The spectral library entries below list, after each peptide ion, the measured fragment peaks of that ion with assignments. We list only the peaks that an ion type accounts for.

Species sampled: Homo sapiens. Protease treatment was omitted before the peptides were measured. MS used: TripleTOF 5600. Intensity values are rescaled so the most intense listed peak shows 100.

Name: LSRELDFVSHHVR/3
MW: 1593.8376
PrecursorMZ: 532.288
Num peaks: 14
175.12 9 y1
318.17 5 y5 2+
394.22 5 y3-NH3
411.25 19 y3
486.27 4 b4
548.31 11 y4
635.34 31 y5
714.38 37 b6
734.41 7 y6
861.44 7 b7
881.48 7 y7
960.51 5 b8
1029.55 4 b9-H2O
1594.85 100 precursor
Certainty: very strong